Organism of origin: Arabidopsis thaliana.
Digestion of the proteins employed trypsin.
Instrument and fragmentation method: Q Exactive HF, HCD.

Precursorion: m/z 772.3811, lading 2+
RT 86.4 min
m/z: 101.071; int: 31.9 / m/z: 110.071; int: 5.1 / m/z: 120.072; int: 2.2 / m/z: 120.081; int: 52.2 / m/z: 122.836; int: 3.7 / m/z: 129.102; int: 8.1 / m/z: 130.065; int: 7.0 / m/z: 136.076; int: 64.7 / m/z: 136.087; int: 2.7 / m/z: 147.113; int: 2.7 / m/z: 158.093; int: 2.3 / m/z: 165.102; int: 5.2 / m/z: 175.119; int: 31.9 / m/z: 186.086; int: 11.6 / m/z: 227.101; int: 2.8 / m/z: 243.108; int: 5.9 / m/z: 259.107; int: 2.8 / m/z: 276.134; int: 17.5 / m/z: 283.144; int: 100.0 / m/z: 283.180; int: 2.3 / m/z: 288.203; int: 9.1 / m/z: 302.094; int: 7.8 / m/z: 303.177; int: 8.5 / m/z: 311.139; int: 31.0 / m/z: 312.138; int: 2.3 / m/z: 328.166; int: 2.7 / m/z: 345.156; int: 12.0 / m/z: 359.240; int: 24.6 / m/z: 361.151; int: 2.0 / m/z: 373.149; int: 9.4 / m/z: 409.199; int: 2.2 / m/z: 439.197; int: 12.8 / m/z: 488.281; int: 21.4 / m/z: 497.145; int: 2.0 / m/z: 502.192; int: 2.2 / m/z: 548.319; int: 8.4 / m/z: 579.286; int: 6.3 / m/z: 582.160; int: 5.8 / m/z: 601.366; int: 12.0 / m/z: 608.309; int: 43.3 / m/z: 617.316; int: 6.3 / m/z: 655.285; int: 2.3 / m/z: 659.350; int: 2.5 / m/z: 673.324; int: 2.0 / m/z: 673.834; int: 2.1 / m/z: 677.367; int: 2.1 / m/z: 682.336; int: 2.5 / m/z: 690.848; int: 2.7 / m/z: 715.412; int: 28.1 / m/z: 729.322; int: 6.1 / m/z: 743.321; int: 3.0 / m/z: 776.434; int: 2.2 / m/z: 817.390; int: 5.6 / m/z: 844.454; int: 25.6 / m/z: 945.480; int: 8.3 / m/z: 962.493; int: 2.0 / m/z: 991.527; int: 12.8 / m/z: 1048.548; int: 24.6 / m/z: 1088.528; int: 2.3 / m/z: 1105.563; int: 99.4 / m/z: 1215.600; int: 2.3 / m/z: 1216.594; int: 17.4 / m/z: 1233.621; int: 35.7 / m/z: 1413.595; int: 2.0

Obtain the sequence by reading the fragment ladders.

The precursor ion at m/z 772.3811 carries charge 2+, so its neutral mass is 1542.748 Da.

Beginning at water plus a proton (19.018), read the y ions from the C-terminus:
y1 175.119: +156.101 = R
y2 288.203: +113.084 = L/I
y3 359.240: +71.037 = A
y4 488.281: +129.041 = E
y5 601.366: +113.085 = L/I
y6 715.412: +114.046 = N
y7 844.454: +129.042 = E
y8 991.527: +147.073 = F
y9 1048.548: +57.021 = G
y10 1105.563: +57.015 = G
y11 1233.621: +128.058 = Q
From the final y ion to the full peptide (MH+): 310.13 = a gap (could be F + Y, in either order)

b ladder as read from the N-terminus, with a proton (1.007) as the base:
b2 311.139: +310.132 = a gap (could be F + Y, in either order)
b3 439.197: +128.058 = Q

Combined: [310.132 Da]QGGFENLEALR. These steps give only the mass of each gap. Read L as L or I.

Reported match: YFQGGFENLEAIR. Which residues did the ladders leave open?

The gap of 310.132 is YF, calculated 310.132.
Whole peptide: calculated 1542.747 Da, measured 1542.748.

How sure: almost certain, 99%
Assignments: y1 at 175.119; y2 at 288.203; y3 at 359.240; y4 at 488.281; y5 at 601.366; y6 at 715.412; y7 at 844.454; y8 at 991.527; y9 at 1048.548; y10 at 1105.563; y11 at 1233.621; y11^2+ at 617.316; y12^2+ at 690.848; b2 at 311.139; b3 at 439.197; y1-NH3 at 158.093; y10-NH3 at 1088.528; y11-NH3 at 1216.594; y11-H2O^2+ at 608.309; y12-NH3^2+ at 682.336; a2 at 283.144; QG internal at 186.086; QGG internal at 243.108; FQ internal at 276.134; imm. Q at 101.071; imm. F at 120.081; imm. Y at 136.076